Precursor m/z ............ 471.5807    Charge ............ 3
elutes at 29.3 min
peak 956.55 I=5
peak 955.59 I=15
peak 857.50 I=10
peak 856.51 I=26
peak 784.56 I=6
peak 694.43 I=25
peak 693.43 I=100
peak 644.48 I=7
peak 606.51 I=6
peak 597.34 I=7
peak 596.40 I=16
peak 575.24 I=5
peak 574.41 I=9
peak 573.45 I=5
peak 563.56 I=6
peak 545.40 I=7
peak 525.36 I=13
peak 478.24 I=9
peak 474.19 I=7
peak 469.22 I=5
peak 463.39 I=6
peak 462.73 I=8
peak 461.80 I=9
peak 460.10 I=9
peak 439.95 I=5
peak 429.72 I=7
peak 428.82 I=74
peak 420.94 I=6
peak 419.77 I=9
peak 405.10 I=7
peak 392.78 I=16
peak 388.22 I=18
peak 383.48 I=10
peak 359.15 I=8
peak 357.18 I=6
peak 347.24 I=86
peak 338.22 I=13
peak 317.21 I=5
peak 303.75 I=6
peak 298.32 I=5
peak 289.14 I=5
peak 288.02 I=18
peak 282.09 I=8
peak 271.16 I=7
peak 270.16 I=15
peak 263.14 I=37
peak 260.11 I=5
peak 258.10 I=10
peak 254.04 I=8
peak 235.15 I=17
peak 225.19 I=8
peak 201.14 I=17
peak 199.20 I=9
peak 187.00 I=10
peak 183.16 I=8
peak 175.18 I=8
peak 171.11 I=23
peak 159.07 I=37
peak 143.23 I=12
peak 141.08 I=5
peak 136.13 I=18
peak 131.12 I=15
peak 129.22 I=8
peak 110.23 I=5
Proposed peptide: TGEAVVYPAHGVGR
P(correct): 0.99
Modified residues: none; Error: -0.4 ppm; Share of listed intensity explained: 61%; Cleavages seen: 10 of 13; Protein's organism: Methylorubrum extorquens; Measured neutral mass: 1411.720 Da; Stretches of unproven order: T1-G2, G11-G13
Ion assignments: 175.18: y1, 388.22: y4, 525.36: y5, 263.14: y5++, 596.40: y6, 693.43: y7, 347.24: y7++, 856.51: y8, 428.82: y8++, 955.59: y9, 478.24: y9++, 563.56: y11++, 159.07: b2, 359.15: b4, 141.08: b2-H2O, 270.16: b3-H2O, 131.12: a2, 260.11: a3, 110.23: imm(H), 136.13: imm(Y), 597.34: y6 13C, 694.43: y7 13C, 857.50: y8 13C, 956.55: y9 13C

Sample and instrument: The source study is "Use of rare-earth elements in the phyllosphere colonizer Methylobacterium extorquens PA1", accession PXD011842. Sample organism: Methylorubrum extorquens PA1. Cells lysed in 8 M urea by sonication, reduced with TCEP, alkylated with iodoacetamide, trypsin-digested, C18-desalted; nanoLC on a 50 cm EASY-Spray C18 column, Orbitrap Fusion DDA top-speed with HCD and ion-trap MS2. Sample details: strain: PA1; material: bacterial cells; setting: in planta (Arabidopsis thaliana phyllosphere). Digestion protease: trypsin. Fragmentation: HCD; instrument: Orbitrap Fusion. MS2 resolution: low (0.5 m/z tolerance).